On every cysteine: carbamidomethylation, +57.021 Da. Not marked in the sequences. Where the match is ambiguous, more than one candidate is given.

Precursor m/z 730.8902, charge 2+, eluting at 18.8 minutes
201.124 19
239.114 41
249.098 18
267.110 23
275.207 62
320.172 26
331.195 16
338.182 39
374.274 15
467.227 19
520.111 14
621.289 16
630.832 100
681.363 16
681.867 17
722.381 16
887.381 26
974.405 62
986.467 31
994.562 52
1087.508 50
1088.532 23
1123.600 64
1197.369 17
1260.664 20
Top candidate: VTHESYQELVKK
Confidence: 0.99
Chemical formula: C65H105N17O21
Calculated mass: 1459.7671 Da
Mass error: -0.9 ppm
Share of listed intensity explained: 82%
Bond coverage: 7 of 11
Observed mass: 1459.766 Da
What each peak is: y(2) 275.207, y(3) 374.274, y(8) 994.562, y(9) 1123.600, y(10) 1260.664, y(10)++ 630.832, y(11)++ 681.363, b(2) 201.124, b(3) 338.182, b(4) 467.227, b(8) 974.405, b(9) 1087.508, b(3)-H2O 320.172, prec-NH3++ 722.381, internal TH 239.114, internal HE-H2O 249.098, internal HE 267.110, y(11)++ isotope 681.867

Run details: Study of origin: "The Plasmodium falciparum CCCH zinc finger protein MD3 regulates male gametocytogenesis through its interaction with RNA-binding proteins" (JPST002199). The sample: organism: Plasmodium falciparum. Enzyme used for proteolysis: trypsin. Fragmentation type: HCD.